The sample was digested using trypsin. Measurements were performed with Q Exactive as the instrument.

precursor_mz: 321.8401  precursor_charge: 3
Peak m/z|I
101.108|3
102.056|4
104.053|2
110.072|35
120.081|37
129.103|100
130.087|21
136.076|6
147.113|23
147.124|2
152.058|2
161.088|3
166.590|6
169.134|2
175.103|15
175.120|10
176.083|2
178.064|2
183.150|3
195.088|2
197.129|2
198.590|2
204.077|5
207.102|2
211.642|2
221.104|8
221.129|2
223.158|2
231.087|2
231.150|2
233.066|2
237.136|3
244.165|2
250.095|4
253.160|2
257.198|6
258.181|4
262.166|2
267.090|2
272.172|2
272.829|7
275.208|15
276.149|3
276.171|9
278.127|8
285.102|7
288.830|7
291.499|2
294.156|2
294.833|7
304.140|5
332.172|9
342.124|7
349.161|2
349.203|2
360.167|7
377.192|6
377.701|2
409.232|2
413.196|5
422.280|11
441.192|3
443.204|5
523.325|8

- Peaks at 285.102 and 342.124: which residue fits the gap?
  A residue mass of 57.021, that of glycine (G), matches the observed gap of 57.022.

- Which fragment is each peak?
  147.113 = y1, 275.208 = y2, 422.280 = y3, 211.642 = y3²⁺, 523.325 = y4, 262.166 = y4²⁺, 272.829 = y7³⁺, 285.102 = b2, 342.124 = b3, 441.192 = b4, 129.103 = y1-H2O, 130.087 = y1-NH3, 257.198 = y2-H2O, 258.181 = y2-NH3, 253.160 = y4-H2O²⁺, 221.104 = b2-CH4SO, 267.090 = b2-H2O, 278.127 = b3-CH4SO, 377.192 = b4-CH4SO, 413.196 = a4, 294.156 = internal-HGV, 101.108 = immonium K, 104.053 = immonium M, 110.072 = immonium H, 120.081 = immonium F

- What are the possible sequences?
  M[Oxidation]HGVTFKK
Estimated probability: 0.99
Other candidates: -